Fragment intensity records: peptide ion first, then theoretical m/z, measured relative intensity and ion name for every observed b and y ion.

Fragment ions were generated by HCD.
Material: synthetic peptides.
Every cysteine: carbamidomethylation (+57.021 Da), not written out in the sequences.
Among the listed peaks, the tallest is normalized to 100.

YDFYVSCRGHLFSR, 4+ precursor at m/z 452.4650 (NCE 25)
BEGIN PEAKS
175.119(4) (y1)
279.098(20) (b2)
373.854(5) (y9³⁺)
406.877(16) (y10³⁺)
409.219(16) (y3)
426.166(10) (b3)
461.231(27) (y11³⁺)
510.254(51) (y12³⁺)
516.761(4) (y8²⁺)
548.596(48) (y13³⁺)
560.277(78) (y9²⁺)
609.812(100) (y10²⁺)
691.343(58) (y11²⁺)
END PEAKS

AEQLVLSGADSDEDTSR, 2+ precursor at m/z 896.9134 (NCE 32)
BEGIN PEAKS
175.119(4) (y1)
201.087(17) (b2)
262.151(3) (y2)
329.146(77) (b3)
363.199(21) (y3)
442.230(55) (b4)
478.226(6) (y4)
541.298(31) (b5)
607.268(17) (y5)
654.382(7) (b6)
722.295(4) (y6)
741.414(3) (b7)
809.327(28) (y7)
869.473(1) (b9)
924.354(20) (y8)
995.391(16) (y9)
1052.413(67) (y10)
1139.445(100) (y11)
1252.529(100) (y12)
1351.597(32) (y13)
1464.681(7) (y14)
END PEAKS

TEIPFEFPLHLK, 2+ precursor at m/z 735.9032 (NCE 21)
BEGIN PEAKS
147.113(1) (y1)
231.098(50) (b2)
260.197(2) (y2)
344.182(28) (b3)
397.256(1) (y3)
441.234(1) (b4)
515.790(1) (y8²⁺)
564.316(100) (y9²⁺)
588.303(1) (b5)
607.393(6) (y5)
620.858(31) (y10²⁺)
685.379(1) (y11²⁺)
717.345(3) (b6)
754.461(7) (y6)
864.414(2) (b7)
883.504(4) (y7)
1030.572(3) (y8)
1074.551(1) (b9)
1127.625(62) (y9)
1211.609(1) (b10)
1240.709(2) (y10)
1324.694(1) (b11)
END PEAKS

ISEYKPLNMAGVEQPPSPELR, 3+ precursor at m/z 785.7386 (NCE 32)
BEGIN PEAKS
175.119(15) (y1)
201.123(11) (b2)
288.203(7) (y2)
330.166(5) (b3)
349.695(7) (y6²⁺)
398.222(42) (y7²⁺)
493.229(3) (b4)
514.298(8) (y4)
601.330(6) (y5)
602.805(6) (b11²⁺)
621.324(4) (b5)
698.383(31) (y6)
795.436(100) (y7)
829.416(5) (b15²⁺)
923.495(12) (y8)
945.504(7) (b8)
1052.537(15) (y9)
1076.544(4) (b9)
1204.603(10) (b11)
1208.627(6) (y11)
1432.714(3) (b13)
1560.773(3) (b14)
END PEAKS

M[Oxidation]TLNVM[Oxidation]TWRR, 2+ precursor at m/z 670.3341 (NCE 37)
BEGIN PEAKS
175.119(100) (y1)
249.090(45) (b2)
331.220(4) (y2)
362.174(11) (b3)
476.217(18) (b4)
517.299(9) (y3)
546.293(15) (y8²⁺)
596.816(13) (y9²⁺)
618.347(7) (y4)
864.451(6) (y6)
END PEAKS

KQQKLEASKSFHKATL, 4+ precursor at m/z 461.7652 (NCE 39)
BEGIN PEAKS
132.102(100) (y1)
233.150(59) (y2)
257.161(39) (b2)
285.174(12) (y5²⁺)
313.703(6) (b5²⁺)
340.194(6) (y9³⁺)
358.708(3) (y6²⁺)
378.224(3) (b6²⁺)
385.219(43) (b3)
413.743(5) (b7²⁺)
432.282(36) (y4)
457.259(7) (b8²⁺)
471.593(5) (b12³⁺)
509.788(7) (y9²⁺)
513.314(23) (b4)
545.306(16) (y10²⁺)
569.341(25) (y5)
609.828(5) (y11²⁺)
666.370(5) (y12²⁺)
706.886(8) (b12²⁺)
716.409(8) (y6)
803.441(11) (y7)
913.510(5) (b8)
931.536(4) (y8)
1089.605(3) (y10)
END PEAKS

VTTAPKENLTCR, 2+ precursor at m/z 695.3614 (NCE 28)
BEGIN PEAKS
175.119(4) (y1)
201.123(9) (b2)
302.171(7) (b3)
373.208(7) (b4)
436.197(4) (y3)
460.735(3) (y7²⁺)
509.261(59) (y8²⁺)
544.779(20) (y9²⁺)
595.303(39) (y10²⁺)
645.827(29) (y11²⁺)
663.324(12) (y5)
727.398(2) (b7)
792.367(13) (y6)
920.462(8) (y7)
1017.515(100) (y8)
1088.552(10) (y9)
1189.599(13) (y10)
END PEAKS